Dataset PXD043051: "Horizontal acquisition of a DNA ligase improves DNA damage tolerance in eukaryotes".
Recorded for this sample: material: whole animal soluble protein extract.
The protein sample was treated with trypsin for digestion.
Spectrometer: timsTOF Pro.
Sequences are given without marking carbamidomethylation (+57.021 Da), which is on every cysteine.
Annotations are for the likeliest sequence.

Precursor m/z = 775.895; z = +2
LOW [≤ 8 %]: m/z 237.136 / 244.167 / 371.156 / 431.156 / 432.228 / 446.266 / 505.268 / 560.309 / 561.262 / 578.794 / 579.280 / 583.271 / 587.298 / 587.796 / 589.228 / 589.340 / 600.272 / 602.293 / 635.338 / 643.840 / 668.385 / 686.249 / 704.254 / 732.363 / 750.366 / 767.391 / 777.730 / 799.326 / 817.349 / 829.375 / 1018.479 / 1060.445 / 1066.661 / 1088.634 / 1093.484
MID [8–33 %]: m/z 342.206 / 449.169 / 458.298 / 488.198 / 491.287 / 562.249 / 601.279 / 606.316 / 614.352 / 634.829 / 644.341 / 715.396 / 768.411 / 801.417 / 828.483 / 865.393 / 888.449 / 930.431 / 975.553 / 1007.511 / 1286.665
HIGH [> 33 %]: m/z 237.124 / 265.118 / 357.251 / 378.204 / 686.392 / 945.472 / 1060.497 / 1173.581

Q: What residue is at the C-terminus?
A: Lysine, i.e. K.

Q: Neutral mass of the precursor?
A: Using (m/z − 1.00728) × 2, the mass is 1549.775 Da.

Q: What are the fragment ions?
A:
m/z 357.251: y3
m/z 458.298: y4
m/z 589.340: y5
m/z 686.392: y6
m/z 801.417: y7
m/z 888.449: y8
m/z 945.472: y9
m/z 1060.497: y10
m/z 1173.581: y11
m/z 587.298: y11 2+
m/z 1286.665: y12
m/z 643.840: y12 2+
m/z 265.118: b2
m/z 378.204: b3
m/z 491.287: b4
m/z 606.316: b5
m/z 750.366: b7
m/z 865.393: b8
m/z 1093.484: b10
m/z 668.385: y6-H2O
m/z 634.829: y12-H2O 2+
m/z 732.363: b7-H2O
m/z 237.124: a2
m/z 767.391: p-NH3 2+
m/z 342.206: int(LLD)
m/z 505.268: int(YLLD)
m/z 587.796: y11 2+ iso1
m/z 644.341: y12 2+ iso1

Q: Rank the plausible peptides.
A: TYLLDGSDPMTPLK
Confidence in the match: 0.99

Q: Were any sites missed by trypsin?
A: None present.

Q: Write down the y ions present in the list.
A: y3, y4, y5, y6, y7, y8, y9, y10, y11 and y12.